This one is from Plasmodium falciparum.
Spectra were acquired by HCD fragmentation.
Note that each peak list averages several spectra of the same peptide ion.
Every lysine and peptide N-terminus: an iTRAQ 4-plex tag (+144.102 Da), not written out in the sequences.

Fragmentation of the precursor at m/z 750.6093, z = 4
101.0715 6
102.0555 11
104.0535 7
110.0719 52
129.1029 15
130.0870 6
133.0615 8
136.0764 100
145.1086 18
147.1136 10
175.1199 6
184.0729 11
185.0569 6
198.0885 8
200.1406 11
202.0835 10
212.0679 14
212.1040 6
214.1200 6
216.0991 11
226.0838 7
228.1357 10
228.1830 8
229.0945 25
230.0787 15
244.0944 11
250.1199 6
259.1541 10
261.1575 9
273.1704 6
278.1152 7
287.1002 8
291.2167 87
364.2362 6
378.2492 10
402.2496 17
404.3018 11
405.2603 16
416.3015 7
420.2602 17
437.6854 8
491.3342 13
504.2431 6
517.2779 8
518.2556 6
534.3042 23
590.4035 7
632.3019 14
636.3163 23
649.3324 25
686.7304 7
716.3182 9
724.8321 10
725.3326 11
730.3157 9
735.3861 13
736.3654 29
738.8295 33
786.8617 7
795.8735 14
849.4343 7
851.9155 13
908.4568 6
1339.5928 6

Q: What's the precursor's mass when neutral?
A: Neutral mass: 2998.408 Da; formula: (m/z − 1.00728) × 4.

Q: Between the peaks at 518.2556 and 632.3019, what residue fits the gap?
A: The residue matching the gap of 114.0463 is asparagine (N), residue mass 114.0429.

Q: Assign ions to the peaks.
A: 291.2167 = y1 +K, 420.2602 = y2 +E, 534.3042 = y3 +N, 649.3324 = y4 +D, 736.3654 = y5 +S, 273.1704 = b1 +Q, 518.2556 = b3 +NM, 632.3019 = b4 +N, 1339.5928 = b10, 738.8295 = b11 2+ +H, 851.9155 = b13 2+ +II, 908.4568 = b14 2+ +L, 402.2496 = y2-H2O, 517.2779 = y3-NH3, 716.3182 = b5-NH3, 730.3157 = b11-NH3 2+, 786.8617 = b12-NH3 2+, 198.0885 = int. NT-H2O, 200.1406 = int. LN-CO, 202.0835 = int. DN-CO, 216.0991 = int. NT, 226.0838 = int. NE-H2O, 228.1357 = int. LN, 229.0945 = int. NN, 230.0787 = int. DN, 244.0944 = int. NE, 250.1199 = int. NY-CO, 278.1152 = int. NY, 364.2362 = int. HII, 101.0715 = imm Q, 102.0555 = imm E, 104.0535 = imm M, 110.0719 = imm H, 136.0764 = imm Y, 145.1086 = cleaved tag

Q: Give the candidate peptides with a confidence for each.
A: QNMNTTNNYNHIILNGNYSDNEK
Chance of being right: 99%